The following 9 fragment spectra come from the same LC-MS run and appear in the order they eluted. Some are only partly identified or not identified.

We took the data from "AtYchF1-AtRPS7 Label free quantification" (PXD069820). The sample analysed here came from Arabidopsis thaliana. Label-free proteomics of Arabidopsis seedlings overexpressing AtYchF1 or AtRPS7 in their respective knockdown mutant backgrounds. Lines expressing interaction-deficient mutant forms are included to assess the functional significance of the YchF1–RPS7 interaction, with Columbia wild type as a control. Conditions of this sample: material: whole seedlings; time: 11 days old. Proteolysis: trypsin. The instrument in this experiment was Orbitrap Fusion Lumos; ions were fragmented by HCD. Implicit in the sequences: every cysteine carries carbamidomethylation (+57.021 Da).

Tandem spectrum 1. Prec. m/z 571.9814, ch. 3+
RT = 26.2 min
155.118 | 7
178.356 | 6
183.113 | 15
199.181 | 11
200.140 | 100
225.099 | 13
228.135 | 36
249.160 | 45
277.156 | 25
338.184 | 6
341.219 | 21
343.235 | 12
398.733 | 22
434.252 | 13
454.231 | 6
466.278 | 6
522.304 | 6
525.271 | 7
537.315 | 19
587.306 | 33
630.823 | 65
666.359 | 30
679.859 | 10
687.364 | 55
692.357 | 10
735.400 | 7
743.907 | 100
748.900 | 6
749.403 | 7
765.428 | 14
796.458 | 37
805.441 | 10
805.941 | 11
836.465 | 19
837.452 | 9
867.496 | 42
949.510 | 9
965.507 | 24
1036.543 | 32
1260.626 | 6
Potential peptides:
1. NLLISHAEAVEAYRK (almost certain, 99%)
Fragment annotation: 743.91: y13++ | 200.14: a2 | 630.82: y11++ | 687.36: y12++ | 228.14: b2 | 587.31: y10++ | 1036.54: y9 | 666.36: y5 | 965.51: y8 | 341.22: b3 | 836.47: y7 | 537.32: y4 | 765.43: y6 | 225.10: int SH | 949.51: b9 | 466.28: y3 | 1260.63: y11 | 338.18: int ISH

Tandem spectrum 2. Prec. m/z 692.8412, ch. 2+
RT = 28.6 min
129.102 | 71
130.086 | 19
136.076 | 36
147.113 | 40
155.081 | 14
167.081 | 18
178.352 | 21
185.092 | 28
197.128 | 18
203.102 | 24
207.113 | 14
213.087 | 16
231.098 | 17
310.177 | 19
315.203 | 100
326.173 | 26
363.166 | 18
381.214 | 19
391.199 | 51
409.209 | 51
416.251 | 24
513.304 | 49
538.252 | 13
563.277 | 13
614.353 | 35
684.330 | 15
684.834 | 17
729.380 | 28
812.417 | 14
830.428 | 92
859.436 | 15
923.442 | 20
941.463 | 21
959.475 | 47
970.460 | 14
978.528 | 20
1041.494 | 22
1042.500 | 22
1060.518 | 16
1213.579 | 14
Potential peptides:
1. (+43.01)-KTAAEDTMIAYK (about even, 45%)
2. K(+43.01)TAAEDTMLAYK (less likely, 20%)
3. (+43.01)-KTAAEDTMLAYK (less likely, 20%)
Fragment annotation, assuming the first: 129.10: y1-H2O | 147.11: y1 | 136.08: imm Y | 1042.50: y9 iso1 | 1041.49: y9 | 381.21: y3 | 130.09: y1-NH3 | 310.18: y2 | 684.83: p-NH3++ iso1 | 684.33: p-NH3++ | 1213.58: y11 | 970.46: y8

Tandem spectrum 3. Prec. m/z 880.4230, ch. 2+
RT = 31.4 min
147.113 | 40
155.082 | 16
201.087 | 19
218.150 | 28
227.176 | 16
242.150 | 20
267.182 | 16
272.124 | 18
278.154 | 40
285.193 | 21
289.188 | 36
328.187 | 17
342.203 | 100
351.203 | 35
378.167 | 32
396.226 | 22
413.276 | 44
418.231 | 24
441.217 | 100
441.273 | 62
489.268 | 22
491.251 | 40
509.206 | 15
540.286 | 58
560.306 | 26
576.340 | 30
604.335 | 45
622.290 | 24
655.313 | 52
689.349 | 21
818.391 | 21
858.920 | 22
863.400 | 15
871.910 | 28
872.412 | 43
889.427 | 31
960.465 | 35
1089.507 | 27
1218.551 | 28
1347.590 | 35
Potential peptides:
1. (+43.01)-KLQEEEAAEEAAEAAK (highly likely, 85%)
2. something unlisted (less likely, 15%)
Fragment annotation: 872.41: p-NH3++ iso1 | 147.11: y1 | 289.19: y3 | 960.47: y10 | 1347.59: y13 | 889.43: y9 | 1218.55: y12 | 871.91: p-NH3++ | 218.15: y2 | 1089.51: y11 | 560.31: y6 | 418.23: y4 | 396.23: b3-NH3 | 489.27: y5 | 285.19: b2 | 818.39: y8 | 689.35: y7 | 272.12: int EAA | 267.18: b2-H2O

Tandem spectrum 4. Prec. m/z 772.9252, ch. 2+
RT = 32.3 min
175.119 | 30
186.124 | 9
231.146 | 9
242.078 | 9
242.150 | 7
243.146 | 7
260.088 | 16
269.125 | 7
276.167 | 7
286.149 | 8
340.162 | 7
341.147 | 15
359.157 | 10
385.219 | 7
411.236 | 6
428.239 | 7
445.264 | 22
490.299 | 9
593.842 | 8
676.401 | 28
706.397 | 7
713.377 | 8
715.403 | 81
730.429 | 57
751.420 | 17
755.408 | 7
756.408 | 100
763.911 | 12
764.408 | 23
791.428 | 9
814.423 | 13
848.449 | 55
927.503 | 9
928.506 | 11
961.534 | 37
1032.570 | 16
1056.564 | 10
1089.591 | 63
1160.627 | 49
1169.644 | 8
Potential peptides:
1. VGGK(+43.01)AGALGDSVTITR (more likely than not, 65%)
2. (+43.01)-VGGKAGALGDSVTITR (less likely, 25%)
Too few site-determining ions to place the modification firmly.
Fragment annotation, assuming the first: 1089.59: y11 | 848.45: y8 | 1160.63: y12 | 961.53: y9 | 175.12: y1 | 676.40: y6 | 764.41: p-NH3++ | 1032.57: y10 | 260.09: int GDS | 359.16: int GDSV | 242.08: int GDS-H2O | 186.12: a3 | 791.43: y7 | 490.30: y4 | 286.15: int GGK(+43.01) | 385.22: b4 | 276.17: y2 | 243.15: int K(+43.01)A | 242.15: int GAL

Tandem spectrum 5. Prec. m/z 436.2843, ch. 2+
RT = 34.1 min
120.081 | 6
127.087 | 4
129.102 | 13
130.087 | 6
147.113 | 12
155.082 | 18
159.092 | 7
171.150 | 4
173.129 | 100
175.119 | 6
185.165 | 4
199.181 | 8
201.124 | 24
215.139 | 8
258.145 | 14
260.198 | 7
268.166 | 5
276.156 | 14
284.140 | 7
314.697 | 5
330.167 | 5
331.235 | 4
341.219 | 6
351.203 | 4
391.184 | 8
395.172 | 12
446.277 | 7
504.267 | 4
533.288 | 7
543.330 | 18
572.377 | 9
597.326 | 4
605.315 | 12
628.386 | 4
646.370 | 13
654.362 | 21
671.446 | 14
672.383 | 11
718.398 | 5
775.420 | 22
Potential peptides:
1. SLVIQLAK (highly likely, 95%)
Fragment annotation: 173.13: a2 | 201.12: b2 | 671.45: y6 | 129.10: y1-H2O | 147.11: y1 | 572.38: y5 | 341.22: int VIQ | 130.09: y1-NH3 | 331.24: y3

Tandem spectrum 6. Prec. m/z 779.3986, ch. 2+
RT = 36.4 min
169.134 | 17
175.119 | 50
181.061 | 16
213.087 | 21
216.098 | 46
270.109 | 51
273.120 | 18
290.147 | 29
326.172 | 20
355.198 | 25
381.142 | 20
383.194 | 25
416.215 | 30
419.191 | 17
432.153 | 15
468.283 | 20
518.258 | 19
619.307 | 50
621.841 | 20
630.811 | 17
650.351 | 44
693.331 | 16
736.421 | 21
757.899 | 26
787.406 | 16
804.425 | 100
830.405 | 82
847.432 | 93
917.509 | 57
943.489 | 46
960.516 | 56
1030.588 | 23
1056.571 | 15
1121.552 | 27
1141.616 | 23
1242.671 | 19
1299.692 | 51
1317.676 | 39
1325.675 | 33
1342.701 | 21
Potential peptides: none found

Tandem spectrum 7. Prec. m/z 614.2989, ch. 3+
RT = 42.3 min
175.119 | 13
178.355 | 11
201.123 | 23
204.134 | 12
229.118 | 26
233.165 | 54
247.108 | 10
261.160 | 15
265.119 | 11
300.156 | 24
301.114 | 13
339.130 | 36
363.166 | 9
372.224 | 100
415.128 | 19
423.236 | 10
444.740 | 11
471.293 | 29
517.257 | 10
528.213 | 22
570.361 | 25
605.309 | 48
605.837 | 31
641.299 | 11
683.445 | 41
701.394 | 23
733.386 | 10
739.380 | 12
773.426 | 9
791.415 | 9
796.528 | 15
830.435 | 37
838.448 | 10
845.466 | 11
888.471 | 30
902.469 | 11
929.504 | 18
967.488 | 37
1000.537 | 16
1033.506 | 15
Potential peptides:
1. YAQVCVTMPTAK(+43.01)ICR (less likely, 30%)
2. something unlisted (more likely than not, 70%)
Fragment annotation: 888.47: y7 | 175.12: y1 | 444.74: y7++ | 363.17: b3 | 791.42: y6

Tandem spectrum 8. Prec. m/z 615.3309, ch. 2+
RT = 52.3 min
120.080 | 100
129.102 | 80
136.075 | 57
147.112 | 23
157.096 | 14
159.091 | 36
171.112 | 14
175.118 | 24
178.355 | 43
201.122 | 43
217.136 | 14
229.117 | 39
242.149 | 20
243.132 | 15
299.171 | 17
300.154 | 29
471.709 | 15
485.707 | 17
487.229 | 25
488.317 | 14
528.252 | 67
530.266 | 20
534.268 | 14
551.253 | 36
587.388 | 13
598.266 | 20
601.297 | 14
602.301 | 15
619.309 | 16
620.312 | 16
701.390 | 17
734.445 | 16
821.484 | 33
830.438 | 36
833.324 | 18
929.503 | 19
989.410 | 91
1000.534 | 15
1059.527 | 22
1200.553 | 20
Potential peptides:
1. ASSYSFVSLLR (highly likely, 90%)
Fragment annotation: 120.08: imm F | 136.08: imm Y | 821.48: y7 | 175.12: y1 | 488.32: y4 | 587.39: y5
Likely also present: DLAVEGNEIIR (2+), giving 229.12: b2 | 300.15: b3 | 701.39: y6 | 830.44: y7 | 929.50: y8 | 1000.53: y9

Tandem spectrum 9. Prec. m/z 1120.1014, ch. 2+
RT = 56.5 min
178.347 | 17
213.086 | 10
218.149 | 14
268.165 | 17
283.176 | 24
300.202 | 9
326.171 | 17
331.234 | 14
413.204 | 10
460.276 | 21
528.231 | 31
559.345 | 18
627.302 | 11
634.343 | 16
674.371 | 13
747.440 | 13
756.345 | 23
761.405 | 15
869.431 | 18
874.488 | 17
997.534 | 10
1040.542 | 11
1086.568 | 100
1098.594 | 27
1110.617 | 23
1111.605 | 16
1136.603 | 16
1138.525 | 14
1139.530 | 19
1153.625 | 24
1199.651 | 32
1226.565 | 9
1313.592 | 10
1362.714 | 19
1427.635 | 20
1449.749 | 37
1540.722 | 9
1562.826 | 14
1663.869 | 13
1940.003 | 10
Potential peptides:
1. (+43.01)-KKFETLSYLPDLSDVELAK (more likely than not, 80%)
2. KK(+43.01)FETLSYLPDLSDVELAK (less likely, 10%)
Too few site-determining ions to place the modification firmly.
Fragment annotation, assuming the first: 1086.57: y10 | 1449.75: y13 | 1199.65: y11 | 528.23: int PDLSD | 283.18: b2-NH3 | 1153.63: b9 | 460.28: y4 | 1362.71: y12 | 559.35: y5 | 874.49: y8 | 326.17: int LPD | 1136.60: b9-NH3 | 761.41: y7 | 218.15: y2 | 331.23: y3 | 1562.83: y14 | 674.37: y6 | 1663.87: y15 | 627.30: int PDLSDV | 1040.54: b8 | 413.20: int PDLS | 1940.00: y17 | 213.09: int PD | 300.20: b2